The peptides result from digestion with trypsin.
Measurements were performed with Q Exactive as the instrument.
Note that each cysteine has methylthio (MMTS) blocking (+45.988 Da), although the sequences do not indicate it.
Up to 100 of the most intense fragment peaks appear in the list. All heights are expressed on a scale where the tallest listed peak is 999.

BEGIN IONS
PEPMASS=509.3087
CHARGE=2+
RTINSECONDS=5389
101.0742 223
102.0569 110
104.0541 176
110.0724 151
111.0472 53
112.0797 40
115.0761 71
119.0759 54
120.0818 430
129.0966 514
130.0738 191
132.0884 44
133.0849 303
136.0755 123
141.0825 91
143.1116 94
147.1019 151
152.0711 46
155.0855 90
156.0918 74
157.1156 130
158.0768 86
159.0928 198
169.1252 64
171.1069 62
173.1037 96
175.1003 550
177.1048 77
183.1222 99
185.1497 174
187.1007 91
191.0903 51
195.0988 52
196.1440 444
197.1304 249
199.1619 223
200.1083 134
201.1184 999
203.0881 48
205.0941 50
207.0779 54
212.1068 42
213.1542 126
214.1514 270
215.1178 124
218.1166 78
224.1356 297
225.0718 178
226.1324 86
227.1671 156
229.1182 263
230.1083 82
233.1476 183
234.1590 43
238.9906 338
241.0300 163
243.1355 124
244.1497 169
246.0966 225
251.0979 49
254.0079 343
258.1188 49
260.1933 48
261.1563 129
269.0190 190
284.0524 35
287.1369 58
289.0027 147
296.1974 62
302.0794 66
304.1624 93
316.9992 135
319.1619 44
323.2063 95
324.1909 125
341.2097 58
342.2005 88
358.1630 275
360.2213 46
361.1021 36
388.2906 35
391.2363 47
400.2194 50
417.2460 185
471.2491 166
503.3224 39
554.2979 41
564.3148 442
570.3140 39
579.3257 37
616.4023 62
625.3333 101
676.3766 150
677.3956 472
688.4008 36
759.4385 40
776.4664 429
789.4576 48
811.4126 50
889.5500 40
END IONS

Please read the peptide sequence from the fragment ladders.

A precursor at m/z 509.3087 with charge 2+ means a neutral mass of 1016.603 Da.

y series, reading in from the C-terminus, initial value water plus a proton (19.018):
y2 304.1624: +285.1446 = a gap that could be E + R, or V + W
y3 417.2460: +113.0836 = L/I
y4 564.3148: +147.0688 = F
y5 677.3956: +113.0808 = L/I
y6 776.4664: +99.0708 = V
y7 889.5500: +113.0836 = L/I
What remains between the final y ion and the whole peptide (MH+)? 128.06 = Q

Combined: QLVLFL[285.1446]. These steps give only the mass of each gap. I and L are not distinguished.

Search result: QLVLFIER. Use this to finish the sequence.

285.1446 Da is ER, whose residues add up to 285.144.
Whole peptide: calculated 1016.602 Da, measured 1016.603.

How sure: confident
Peak assignments:
ion	m/z
y2	304.1624
y3	417.2460
y4	564.3148
y5	677.3956
y6	776.4664
y7	889.5500
y2-NH3	287.1369
y3-NH3	400.2194
y6-NH3	759.4385
b3-H2O	323.2063
b3-NH3	324.1909
Imm-F	120.0818